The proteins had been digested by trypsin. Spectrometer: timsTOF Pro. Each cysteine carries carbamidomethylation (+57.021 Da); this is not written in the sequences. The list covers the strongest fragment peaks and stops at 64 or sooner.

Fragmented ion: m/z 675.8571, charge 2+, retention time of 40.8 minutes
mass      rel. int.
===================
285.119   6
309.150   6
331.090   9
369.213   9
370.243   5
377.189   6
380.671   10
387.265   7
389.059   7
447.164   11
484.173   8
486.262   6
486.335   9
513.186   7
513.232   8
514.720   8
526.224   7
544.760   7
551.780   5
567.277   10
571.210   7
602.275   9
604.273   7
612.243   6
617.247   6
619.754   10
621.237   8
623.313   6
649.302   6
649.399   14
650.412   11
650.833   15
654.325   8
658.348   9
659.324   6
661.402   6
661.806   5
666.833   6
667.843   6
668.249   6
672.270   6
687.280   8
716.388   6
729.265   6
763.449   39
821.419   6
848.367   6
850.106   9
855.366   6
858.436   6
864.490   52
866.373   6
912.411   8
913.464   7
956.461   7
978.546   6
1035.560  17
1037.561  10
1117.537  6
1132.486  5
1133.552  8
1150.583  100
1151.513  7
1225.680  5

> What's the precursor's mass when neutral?
1349.700 Da. Working: subtract the proton mass 1.00728 from the m/z, then multiply by 2.

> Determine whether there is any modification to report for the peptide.
No modification to report.

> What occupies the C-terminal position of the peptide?
R (arginine).

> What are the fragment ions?
y3-NH3+ (370.243); y3+ (387.265); y4+ (486.335); y10-NH3++ (567.277); y5+ (649.399); y6+ (763.449); y7+ (864.490); y8+ (978.546); y9+ (1035.560); y10-NH3+ (1133.552); y10+ (1150.583)

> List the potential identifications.
TVDGNTNYVVLR [confident, 99%]

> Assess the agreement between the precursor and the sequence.
Theoretical m/z = 675.8542, thus error = +4.2 ppm.

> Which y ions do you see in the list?
y3, y4, y5, y6, y7, y8, y9 and y10.